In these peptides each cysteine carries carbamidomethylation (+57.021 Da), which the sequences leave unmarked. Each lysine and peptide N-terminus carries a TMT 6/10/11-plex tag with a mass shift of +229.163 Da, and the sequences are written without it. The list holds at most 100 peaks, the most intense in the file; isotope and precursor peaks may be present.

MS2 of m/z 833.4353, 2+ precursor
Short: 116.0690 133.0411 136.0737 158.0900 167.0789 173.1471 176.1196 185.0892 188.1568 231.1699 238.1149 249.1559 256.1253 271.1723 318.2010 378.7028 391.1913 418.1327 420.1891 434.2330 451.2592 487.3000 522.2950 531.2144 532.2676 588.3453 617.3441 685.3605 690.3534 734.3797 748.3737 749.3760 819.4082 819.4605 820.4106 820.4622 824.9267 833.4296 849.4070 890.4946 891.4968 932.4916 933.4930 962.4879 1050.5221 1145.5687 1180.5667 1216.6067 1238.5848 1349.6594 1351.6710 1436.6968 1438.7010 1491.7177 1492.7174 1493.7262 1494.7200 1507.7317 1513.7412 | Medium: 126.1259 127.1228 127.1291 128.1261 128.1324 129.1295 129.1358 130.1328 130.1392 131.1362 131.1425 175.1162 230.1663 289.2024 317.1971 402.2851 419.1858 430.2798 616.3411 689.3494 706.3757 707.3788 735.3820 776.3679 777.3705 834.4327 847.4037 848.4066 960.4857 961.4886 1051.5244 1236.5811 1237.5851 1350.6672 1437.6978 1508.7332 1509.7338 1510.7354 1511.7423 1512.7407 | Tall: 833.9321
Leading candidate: SIGECALPSAYIR (99%)
Modifications: only the fixed ones
Error: -11.9 ppm
Share of listed intensity explained: 65%
Protein match: Garnl1 protein (Ralgapa1, B7ZNA3)
Residues: 760-772
Observed mass: 1664.856 Da
Order not fixed by the main ion series: P8-S9, Y11-I12
Interpreted peaks:
- reporter, 126.1259
- reporter, 127.1228
- reporter, 127.1291
- reporter, 128.1261
- reporter, 128.1324
- reporter, 129.1295
- reporter, 129.1358
- reporter, 130.1328
- reporter, 130.1392
- reporter, 131.1362
- reporter, 131.1425
- immonium C(cam), 133.0411
- immonium Y, 136.0737
- y1-NH3+, 158.0900
- y1+, 175.1162
- y1+ iso1, 176.1196
- tag ion, 230.1663
- tag ion iso1, 231.1699
- PSA-H2O internal, 238.1149
- PSA internal, 256.1253
- y2-NH3+, 271.1723
- a1+, 289.2024
- b1+, 317.1971
- b1+ iso1, 318.2010
- a2+, 402.2851
- GECA internal, 418.1327
- PSAY internal, 419.1858
- PSAY internal iso1, 420.1891
- b2+, 430.2798
- y3-NH3+, 434.2330
- y3+, 451.2592
- b3+, 487.3000
- y4+, 522.2950
- PSAYI internal, 532.2676
- a4+, 588.3453
- b4+, 616.3411
- b4+ iso1, 617.3441
- y6-NH3+, 689.3494
- y6-NH3+ iso1, 690.3534
- y6+, 706.3757
- y6+ iso1, 707.3788
- a5+, 748.3737
- a5+ iso1, 749.3760
- b5+, 776.3679
- b5+ iso1, 777.3705
- a6+, 819.4082
- y7+, 819.4605
- a6+ iso1, 820.4106
- prec++, 833.4296
- b6+, 847.4037
- b6+ iso1, 848.4066
- b6+ iso2, 849.4070
- y8+, 890.4946
- a7+, 932.4916
- a7+ iso1, 933.4930
- b7+, 960.4857
- b7+ iso1, 961.4886
- b7+ iso2, 962.4879
- y9+, 1050.5221
- y11+, 1236.5811
- y12+, 1349.6594

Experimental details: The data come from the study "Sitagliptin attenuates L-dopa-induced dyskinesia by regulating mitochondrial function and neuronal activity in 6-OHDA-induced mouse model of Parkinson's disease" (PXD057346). The biological material was derived from Mus musculus. The sample: run type: fraction series; material: striatum; mixed conditions: vehicle + L-dopa and sitagliptin + L-dopa; fraction: fraction 01. Cleavage enzyme: trypsin. How were the spectra acquired? On Orbitrap Exploris 240, using HCD.